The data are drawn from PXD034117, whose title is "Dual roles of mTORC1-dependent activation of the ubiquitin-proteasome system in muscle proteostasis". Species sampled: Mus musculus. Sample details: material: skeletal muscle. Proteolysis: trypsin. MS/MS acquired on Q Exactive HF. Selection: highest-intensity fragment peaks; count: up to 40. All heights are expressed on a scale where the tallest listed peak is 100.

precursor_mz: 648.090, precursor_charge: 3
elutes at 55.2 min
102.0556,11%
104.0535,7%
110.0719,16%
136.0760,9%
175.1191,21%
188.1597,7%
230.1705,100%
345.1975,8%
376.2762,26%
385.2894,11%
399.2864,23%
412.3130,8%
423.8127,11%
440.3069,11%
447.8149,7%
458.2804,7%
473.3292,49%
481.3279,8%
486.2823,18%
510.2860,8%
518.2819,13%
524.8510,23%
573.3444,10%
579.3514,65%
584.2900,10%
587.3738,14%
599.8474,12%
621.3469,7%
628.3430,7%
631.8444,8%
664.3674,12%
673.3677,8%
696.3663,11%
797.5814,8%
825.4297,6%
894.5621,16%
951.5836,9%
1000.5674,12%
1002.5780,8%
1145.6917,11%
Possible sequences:
1. [+229.1629]-PIK[+229.1629]PPGPPINPK[+229.1629] 0.99
Molecular formula: C84[13C]12H159N18[15N]3O20; Intensity explained: 48%; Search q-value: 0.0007; Protein: Titin (Ttn, A2ASS6); Residues: 19589-19600; Order taken from the database: P1-I2, P7-I9
Fragment assignments:
  230.1705 cleaved tag
  376.2762 y1
  399.2864 b3++
  412.3130 a2
  440.3069 b2
  447.8149 b4++
  473.3292 y2
  524.8510 b6++
  573.3444 y9++
  587.3738 y3
  894.5621 y6
  951.5836 y7
  1145.6917 y9